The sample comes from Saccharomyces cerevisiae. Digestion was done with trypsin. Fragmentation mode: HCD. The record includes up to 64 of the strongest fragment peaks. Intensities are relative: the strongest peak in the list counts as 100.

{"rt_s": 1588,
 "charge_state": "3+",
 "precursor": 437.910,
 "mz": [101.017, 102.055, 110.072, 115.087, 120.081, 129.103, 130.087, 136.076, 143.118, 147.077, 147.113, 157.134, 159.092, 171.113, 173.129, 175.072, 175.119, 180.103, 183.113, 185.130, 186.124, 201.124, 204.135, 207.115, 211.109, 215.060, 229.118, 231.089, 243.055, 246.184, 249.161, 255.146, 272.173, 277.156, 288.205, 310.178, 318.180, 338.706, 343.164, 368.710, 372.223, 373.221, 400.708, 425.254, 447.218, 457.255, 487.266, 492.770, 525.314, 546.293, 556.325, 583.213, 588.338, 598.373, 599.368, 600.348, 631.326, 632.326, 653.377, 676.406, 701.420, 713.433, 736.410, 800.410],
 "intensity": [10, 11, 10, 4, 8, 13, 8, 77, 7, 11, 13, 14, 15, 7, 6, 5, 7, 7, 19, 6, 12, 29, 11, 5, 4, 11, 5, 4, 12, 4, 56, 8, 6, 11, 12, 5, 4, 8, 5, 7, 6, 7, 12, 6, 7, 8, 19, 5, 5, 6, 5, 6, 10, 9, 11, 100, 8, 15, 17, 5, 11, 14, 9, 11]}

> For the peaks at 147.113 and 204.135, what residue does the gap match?
They sit 57.022 apart, and that matches glycine (G) (residue mass 57.021).

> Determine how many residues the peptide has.
13 amino acid residues.

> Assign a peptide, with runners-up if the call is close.
EVVALM[Oxidation]GAHALGK
Estimated confidence: secure, 99%

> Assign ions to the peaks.
201.12 -> a2, 653.38 -> y7, 129.10 -> y1-H2O, 147.11 -> y1, 400.71 -> y8^2, 186.12 -> y2-H2O, 102.06 -> a1, 800.41 -> y8, 204.14 -> y2, 110.07 -> Imm-H, 736.41 -> y8-CH4SO, 130.09 -> y1-NH3, 457.26 -> y9^2, 368.71 -> y8-CH4SO^2, 425.25 -> y9-CH4SO^2, 229.12 -> b2, 310.18 -> b3-H2O, 492.77 -> y10^2, 525.31 -> y5, 211.11 -> b2-H2O

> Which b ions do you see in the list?
b2.

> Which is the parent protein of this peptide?
Cytochrome c peroxidase, mitochondrial (CCP1, P00431), residues 234 to 246.